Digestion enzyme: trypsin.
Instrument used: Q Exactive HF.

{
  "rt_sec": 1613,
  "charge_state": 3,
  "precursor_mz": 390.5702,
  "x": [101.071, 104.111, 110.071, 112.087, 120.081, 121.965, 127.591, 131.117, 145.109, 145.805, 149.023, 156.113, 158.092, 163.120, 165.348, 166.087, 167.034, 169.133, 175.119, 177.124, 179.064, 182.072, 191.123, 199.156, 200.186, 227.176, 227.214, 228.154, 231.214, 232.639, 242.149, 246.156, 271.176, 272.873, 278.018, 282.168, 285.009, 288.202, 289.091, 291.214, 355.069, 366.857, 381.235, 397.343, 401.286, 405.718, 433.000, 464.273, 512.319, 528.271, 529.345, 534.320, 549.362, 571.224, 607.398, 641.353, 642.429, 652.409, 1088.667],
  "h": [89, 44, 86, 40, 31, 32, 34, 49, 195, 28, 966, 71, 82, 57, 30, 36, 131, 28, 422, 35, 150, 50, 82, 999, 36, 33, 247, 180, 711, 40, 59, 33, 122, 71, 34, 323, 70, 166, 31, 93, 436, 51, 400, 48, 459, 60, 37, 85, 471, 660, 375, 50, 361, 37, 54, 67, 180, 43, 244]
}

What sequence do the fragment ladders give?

A precursor at m/z 390.5702 with charge 3+ means a neutral mass of 1168.689 Da.

Starting from water plus a proton (19.018), the y series reads from the C-terminus:
y1 175.119: +156.101 = R
y2 288.202: +113.083 = L/I
y3 401.286: +113.084 = L/I
y4 529.345: +128.059 = Q
y5 642.429: +113.084 = L/I
From the end of the y ladder to the whole peptide (MH+): 527.27 = residues not identified by this step

The b series is read from the N-terminus and starts from a proton (1.007):
b1 282.168: +281.161 = H with the terminal +144.10
b2 381.235: +99.067 = V
b3 528.271: +147.036 = M(+15.99)
b4 641.353: +113.082 = L/I

The peptide comes out as [+144.1021]-HVM[+15.9949]LQLLR, calculated mass 1168.687 Da. Telling L from I takes more than these masses.

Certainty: 0.99
Peaks accounted for: imm. Q 101.071, imm. H 110.071, imm. R-NH3 112.087, whole tag 145.109, y1-NH3 158.092, y1 175.119, b2^2 191.123, y2-NH3 271.176, b1 282.168, y2 288.202, b2 381.235, y3 401.286, b3-CH4SO 464.273, y4-NH3 512.319, b3 528.271, y4 529.345, b4 641.353, y5 642.429